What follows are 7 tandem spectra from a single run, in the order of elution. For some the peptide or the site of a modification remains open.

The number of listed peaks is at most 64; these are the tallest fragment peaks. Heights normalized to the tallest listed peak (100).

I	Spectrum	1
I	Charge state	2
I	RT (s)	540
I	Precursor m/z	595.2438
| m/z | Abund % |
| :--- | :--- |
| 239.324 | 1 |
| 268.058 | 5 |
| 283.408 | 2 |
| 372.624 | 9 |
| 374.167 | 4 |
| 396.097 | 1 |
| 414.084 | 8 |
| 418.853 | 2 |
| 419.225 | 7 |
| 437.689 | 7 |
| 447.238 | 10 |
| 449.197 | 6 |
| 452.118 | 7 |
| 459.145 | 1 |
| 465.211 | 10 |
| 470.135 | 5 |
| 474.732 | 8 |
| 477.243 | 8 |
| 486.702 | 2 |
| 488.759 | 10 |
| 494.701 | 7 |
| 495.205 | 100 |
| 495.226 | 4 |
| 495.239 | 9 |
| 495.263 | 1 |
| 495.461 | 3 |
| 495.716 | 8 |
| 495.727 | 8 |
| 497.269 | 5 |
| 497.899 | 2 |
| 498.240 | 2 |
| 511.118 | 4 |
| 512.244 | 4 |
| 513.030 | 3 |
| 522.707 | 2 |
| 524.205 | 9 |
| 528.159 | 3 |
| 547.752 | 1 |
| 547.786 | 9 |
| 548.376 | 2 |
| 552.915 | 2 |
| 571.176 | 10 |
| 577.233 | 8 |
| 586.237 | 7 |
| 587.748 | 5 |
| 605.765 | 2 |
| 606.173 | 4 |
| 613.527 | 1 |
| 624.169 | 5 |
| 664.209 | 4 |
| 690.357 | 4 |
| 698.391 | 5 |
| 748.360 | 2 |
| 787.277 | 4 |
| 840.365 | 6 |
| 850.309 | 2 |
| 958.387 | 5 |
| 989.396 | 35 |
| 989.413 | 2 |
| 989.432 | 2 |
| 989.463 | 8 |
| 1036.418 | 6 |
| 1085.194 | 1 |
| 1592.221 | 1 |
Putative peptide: AEPY(ph)ETSQGK
Probability correct: 0.60
Other possibilities: none found
Explained peaks: {"495.205": "y8(2+)", "989.396": "y8", "571.176": "internal PY(ph)ET", "586.237": "precursor-18(2+)", "452.118": "internal EPY(ph)-18", "419.225": "y4", "470.135": "internal EPY(ph)", "374.167": "internal TSQG"}

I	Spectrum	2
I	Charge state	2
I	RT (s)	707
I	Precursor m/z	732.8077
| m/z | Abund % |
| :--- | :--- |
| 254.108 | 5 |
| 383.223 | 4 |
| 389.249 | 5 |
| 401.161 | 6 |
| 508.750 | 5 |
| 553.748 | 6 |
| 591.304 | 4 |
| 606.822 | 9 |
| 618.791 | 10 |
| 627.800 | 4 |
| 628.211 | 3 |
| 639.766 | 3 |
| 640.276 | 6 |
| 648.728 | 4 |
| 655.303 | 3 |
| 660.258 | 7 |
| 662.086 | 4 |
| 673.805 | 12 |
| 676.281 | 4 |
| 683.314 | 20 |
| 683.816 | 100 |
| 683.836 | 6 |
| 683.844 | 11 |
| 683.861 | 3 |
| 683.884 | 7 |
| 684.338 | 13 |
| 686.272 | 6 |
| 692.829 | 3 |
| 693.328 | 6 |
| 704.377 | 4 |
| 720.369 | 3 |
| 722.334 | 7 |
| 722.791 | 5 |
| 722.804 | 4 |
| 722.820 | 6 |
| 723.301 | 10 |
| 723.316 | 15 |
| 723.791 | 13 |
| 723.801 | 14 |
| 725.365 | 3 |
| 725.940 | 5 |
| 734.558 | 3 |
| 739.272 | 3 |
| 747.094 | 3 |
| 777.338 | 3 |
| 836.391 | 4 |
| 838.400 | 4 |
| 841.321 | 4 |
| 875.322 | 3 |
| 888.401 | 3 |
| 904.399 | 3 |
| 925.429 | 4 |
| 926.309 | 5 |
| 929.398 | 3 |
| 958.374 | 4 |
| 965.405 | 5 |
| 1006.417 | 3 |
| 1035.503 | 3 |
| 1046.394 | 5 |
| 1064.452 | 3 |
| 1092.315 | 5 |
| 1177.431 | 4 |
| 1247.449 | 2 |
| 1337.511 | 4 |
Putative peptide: S(ph)RSESETSTMAAK
Probability correct: 0.35
Other possibilities: SRSESETS(ph)TMAAK (0.30); SRS(ph)ESETSTMAAK (0.10); SRSESETST(ph)MAAK (0.10)
Same sequence; the site is what is uncertain.
Explained peaks under the best match: {"683.816": "precursor-98(2+)", "723.801": "precursor-18(2+)", "926.309": "b8-18", "838.400": "y8", "925.429": "y9", "1247.449": "b11"}

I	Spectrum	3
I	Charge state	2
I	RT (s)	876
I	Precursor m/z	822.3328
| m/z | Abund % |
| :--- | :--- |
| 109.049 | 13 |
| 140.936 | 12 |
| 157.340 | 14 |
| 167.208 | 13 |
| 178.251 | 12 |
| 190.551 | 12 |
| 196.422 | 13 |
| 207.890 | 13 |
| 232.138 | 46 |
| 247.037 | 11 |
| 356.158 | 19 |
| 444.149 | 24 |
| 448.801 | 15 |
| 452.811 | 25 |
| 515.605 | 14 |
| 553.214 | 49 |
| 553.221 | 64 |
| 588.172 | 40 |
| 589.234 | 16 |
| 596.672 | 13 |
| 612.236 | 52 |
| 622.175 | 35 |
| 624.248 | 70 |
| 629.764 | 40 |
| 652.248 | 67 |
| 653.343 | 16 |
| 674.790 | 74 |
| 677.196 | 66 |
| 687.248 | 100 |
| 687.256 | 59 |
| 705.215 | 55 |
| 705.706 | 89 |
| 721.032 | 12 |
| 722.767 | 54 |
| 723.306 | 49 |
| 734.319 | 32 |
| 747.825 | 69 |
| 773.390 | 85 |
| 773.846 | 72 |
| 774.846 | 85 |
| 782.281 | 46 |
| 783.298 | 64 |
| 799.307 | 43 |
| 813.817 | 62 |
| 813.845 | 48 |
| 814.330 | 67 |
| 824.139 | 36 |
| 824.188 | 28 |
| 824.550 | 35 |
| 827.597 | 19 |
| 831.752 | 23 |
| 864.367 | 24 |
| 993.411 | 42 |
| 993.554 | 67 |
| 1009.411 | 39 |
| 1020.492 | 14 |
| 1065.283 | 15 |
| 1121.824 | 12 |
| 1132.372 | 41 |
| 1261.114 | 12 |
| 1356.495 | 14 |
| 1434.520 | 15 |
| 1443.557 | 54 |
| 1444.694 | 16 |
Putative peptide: TVY(ph)HAEEVQC(cam)DGR
Probability correct: 0.90
Other possibilities: none found
Elemental formula: C64H99N20O27PS | Explained intensity: 16% | Residues whose order the peaks leave open: T1-V2, H4-A5, Q9-D11, G12-R13
Explained peaks: {"624.248": "a5", "652.248": "b5", "813.817": "precursor-17(2+)", "1443.557": "y11", "232.138": "y2", "1009.411": "b8", "734.319": "y6", "444.149": "b3"}

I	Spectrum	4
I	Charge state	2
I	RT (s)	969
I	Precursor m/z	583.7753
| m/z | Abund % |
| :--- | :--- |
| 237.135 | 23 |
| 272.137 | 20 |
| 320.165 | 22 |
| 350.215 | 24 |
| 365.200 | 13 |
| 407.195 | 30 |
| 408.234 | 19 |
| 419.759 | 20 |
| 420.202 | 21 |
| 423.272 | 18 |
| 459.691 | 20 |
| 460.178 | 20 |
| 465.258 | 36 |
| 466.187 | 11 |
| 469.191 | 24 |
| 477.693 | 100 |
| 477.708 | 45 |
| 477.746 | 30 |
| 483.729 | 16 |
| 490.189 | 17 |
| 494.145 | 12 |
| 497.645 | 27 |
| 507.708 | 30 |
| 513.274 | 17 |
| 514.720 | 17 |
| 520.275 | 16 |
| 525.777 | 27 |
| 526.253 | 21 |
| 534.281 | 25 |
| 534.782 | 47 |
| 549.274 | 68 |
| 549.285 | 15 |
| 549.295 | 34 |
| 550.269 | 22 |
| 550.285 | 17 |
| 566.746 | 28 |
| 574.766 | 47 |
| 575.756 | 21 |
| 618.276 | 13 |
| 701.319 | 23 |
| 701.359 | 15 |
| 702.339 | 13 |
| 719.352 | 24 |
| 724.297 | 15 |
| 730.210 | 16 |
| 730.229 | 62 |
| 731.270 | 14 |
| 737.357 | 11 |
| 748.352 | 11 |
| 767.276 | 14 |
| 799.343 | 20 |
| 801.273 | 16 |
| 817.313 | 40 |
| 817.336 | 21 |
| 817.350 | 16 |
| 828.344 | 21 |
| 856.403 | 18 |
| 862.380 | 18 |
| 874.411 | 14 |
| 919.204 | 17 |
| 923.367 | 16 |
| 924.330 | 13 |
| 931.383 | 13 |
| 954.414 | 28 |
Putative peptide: LVHTS(ph)PNYR
Probability correct: 0.65
Other possibilities: LVHT(ph)SPNYR (0.20)
Same sequence; the site is what is uncertain.
Explained peaks under the best match: {"477.693": "y7(2+)", "549.274": "y4", "534.782": "precursor-98(2+)", "574.766": "precursor-18(2+)", "817.313": "y6", "719.352": "y6-98", "469.191": "y7-17(2+)", "350.215": "b3", "856.403": "y7-98", "520.275": "b5-98", "618.276": "b5"}

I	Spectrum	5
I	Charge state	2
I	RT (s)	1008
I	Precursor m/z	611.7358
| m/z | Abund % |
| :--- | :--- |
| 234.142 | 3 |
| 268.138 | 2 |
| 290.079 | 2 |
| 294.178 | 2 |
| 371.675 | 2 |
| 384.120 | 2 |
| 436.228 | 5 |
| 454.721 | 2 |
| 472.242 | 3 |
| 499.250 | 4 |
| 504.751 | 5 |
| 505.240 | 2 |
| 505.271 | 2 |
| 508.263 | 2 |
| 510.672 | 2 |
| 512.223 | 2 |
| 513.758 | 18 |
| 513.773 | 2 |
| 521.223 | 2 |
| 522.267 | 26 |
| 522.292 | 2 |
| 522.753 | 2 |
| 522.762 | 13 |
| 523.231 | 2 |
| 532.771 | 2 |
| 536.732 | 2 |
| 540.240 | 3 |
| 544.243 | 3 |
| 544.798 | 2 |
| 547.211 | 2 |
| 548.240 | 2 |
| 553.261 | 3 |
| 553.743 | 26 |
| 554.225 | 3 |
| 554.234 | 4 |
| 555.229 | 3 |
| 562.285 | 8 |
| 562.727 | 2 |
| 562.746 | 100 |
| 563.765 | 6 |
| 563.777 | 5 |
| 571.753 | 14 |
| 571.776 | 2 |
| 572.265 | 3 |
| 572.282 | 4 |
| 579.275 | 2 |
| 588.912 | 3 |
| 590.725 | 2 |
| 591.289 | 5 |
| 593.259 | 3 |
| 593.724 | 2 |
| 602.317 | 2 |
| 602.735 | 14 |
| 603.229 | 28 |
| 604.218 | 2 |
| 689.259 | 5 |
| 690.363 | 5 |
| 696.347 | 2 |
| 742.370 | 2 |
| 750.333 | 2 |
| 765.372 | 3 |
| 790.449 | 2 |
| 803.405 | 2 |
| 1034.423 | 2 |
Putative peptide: (pyro)-QRS(ph)VS(ph)PYSR
Probability correct: 0.95
Other possibilities: none found
Elemental formula: C45H73N15O21P2 | Explained intensity: 49% | Residues whose order the peaks leave open: Q1-R2, S3-V4, P6-R9
Explained peaks: {"562.746": "precursor-98(2+)", "603.229": "precursor-17(2+)", "522.267": "y4", "602.735": "precursor-18(2+)", "690.363": "y6-98", "591.289": "y5-98", "689.259": "y5", "436.228": "b4-98", "505.240": "y4-17", "547.211": "y8-18(2+)", "268.138": "b2"}

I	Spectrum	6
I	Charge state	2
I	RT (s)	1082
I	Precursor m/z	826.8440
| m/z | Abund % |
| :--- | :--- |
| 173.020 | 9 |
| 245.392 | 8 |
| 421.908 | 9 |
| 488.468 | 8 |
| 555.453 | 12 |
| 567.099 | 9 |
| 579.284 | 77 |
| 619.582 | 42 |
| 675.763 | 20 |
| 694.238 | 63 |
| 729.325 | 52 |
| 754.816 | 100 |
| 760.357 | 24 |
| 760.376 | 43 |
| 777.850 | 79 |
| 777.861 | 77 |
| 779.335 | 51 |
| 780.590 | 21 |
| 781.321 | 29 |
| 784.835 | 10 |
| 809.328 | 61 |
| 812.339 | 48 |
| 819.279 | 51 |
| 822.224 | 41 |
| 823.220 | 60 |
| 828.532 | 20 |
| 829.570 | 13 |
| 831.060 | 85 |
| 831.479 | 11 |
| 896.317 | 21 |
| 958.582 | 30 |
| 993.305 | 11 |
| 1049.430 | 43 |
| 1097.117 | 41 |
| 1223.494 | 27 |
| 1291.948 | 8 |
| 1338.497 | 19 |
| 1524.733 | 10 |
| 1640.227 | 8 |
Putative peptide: GSGDISSDSIDHS(ph)PAK
Probability correct: 0.80
Other possibilities: GSGDISSDS(ph)IDHSPAK (0.05)
Same sequence; the site is what is uncertain.
Explained peaks under the best match: {"754.816": "y14(2+)", "777.850": "precursor-98(2+)", "1049.430": "y9", "1223.494": "y11", "1338.497": "b13"}

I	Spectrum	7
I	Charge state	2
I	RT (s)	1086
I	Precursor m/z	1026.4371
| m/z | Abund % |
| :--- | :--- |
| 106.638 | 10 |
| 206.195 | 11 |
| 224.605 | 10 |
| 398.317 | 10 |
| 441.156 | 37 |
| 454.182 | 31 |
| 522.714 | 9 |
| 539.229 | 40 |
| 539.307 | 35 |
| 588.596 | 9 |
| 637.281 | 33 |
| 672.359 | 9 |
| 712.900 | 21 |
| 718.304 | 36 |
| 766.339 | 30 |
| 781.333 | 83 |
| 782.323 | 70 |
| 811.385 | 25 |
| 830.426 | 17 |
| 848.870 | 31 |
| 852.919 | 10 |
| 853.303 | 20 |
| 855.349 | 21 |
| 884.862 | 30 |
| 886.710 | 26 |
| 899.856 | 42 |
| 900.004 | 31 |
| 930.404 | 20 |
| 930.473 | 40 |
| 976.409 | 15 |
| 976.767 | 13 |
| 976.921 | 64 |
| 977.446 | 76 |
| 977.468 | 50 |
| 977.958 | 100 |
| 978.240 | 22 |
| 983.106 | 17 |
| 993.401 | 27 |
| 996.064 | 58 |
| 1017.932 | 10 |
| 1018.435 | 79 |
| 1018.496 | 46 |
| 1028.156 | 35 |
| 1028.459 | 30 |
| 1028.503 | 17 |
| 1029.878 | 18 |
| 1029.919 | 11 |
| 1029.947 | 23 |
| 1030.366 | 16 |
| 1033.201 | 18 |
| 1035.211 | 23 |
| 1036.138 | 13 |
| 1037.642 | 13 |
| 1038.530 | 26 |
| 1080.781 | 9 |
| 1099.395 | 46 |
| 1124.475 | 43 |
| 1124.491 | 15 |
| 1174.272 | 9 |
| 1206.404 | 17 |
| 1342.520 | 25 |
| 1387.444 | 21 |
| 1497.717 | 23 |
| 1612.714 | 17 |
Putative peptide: MKT(ph)PVQYSQQQNS(ph)PQK
Probability correct: 0.85
Other possibilities: none found
Elemental formula: C80H132N24O33P2S | Explained intensity: 20% | Residues whose order the peaks leave open: M1-T3, P4-V5, Q6-Y7, S8-Q10, Q11-N12, S13-K16
Explained peaks: {"781.333": "y6", "977.446": "precursor-98(2+)", "1124.475": "y9", "539.229": "y4", "441.156": "b3", "539.307": "b5-98", "637.281": "b5", "830.426": "b7-98", "1017.932": "precursor-17(2+)"}

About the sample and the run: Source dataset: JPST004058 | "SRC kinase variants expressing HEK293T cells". Source species: Homo sapiens. Recorded for this sample: strain: HEK293T; material: cell lysate; extract: TiO2 phosphopeptide enrichment. Proteins were subjected to digestion with trypsin.